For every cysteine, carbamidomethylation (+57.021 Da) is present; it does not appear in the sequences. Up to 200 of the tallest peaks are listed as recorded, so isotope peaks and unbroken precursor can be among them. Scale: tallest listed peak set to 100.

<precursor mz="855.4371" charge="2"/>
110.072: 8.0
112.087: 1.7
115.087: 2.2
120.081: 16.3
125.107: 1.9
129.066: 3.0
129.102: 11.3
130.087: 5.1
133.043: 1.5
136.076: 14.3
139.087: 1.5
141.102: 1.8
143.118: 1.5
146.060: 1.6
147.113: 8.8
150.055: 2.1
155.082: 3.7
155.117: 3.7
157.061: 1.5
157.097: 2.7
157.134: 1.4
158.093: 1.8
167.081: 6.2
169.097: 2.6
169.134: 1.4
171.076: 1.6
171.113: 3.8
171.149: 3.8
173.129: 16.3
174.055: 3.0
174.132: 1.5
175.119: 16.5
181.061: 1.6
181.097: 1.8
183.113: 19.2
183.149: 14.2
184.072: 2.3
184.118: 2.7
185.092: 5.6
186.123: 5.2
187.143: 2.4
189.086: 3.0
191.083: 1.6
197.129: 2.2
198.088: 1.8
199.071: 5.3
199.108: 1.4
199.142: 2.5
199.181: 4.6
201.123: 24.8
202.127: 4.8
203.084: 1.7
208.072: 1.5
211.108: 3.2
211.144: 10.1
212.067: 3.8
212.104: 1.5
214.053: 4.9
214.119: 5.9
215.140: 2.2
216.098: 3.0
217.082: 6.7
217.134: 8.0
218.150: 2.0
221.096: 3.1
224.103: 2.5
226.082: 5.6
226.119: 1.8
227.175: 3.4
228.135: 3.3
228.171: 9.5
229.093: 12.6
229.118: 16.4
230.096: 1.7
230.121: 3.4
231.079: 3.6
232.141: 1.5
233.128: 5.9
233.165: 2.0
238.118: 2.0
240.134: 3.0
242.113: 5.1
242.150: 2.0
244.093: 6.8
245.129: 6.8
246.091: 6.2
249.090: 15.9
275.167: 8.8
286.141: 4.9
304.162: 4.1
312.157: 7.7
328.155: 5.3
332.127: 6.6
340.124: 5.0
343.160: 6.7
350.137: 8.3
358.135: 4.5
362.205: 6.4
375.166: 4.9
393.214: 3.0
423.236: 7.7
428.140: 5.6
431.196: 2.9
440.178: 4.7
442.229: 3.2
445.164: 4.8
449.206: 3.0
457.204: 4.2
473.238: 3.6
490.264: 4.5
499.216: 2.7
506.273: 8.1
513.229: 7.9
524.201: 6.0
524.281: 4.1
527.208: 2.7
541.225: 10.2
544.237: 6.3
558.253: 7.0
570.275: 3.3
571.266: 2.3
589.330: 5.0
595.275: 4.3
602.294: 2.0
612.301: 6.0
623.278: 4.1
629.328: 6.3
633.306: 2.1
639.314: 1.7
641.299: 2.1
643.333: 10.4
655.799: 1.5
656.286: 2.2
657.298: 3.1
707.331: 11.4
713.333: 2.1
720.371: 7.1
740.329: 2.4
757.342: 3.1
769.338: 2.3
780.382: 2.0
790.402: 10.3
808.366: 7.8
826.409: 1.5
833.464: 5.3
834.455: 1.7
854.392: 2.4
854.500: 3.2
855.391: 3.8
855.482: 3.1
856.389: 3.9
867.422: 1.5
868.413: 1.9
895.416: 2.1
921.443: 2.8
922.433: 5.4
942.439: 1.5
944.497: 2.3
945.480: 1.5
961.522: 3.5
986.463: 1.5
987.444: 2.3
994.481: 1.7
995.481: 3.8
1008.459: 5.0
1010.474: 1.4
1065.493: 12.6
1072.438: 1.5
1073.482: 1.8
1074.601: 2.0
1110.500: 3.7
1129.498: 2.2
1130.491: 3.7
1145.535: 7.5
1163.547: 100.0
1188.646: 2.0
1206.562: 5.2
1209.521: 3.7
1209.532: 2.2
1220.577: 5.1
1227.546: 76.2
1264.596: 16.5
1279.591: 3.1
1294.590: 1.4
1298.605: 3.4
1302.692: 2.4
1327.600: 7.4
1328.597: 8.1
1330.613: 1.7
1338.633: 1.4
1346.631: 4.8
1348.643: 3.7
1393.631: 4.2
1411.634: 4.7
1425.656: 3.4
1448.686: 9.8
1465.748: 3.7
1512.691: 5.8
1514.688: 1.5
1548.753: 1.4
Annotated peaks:
y_1 +K	147.113
y_2 +A	218.150
y_4 +SG	362.205
y_5 +Q	490.264
y_6 +V	589.330
y_7 +M	720.371
y_8 +L	833.464
y_9 +Q	961.522
y_10 +L	1074.601
y_11 +N	1188.646
y_12 +N	1302.692
y_13 +Y	1465.748
b_2 +FP	245.129
y_1-18	129.102
y_1-17	130.087
y_2-17	201.123
y_5-17	473.238
y_9-17	944.497
y_12-17^2	643.333
a_2	217.134
imm F	120.081
imm Y	136.076
y_2-17 isotope	202.127
Peptide call: FPYNNLQLMVQSGAK, probability 99%
Chemical formula: C77H120N20O22S
Explained intensity: 15%
Bonds covered: 12 of 14
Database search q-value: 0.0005
Measured neutral mass: 1708.860 Da

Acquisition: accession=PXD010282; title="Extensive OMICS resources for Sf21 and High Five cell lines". The study covers Spodoptera frugiperda and Trichoplusia ni. Experimental condition: strain: Sf21; material: cells; extract: tryptic peptides, high pH reversed-phase prefractionated; method: MaxQuant Andromeda peak list, HCD FTMS. Digestion of the proteins employed trypsin. Where isotope peaks gave a fragment's charge, it was converted to its singly charged m/z.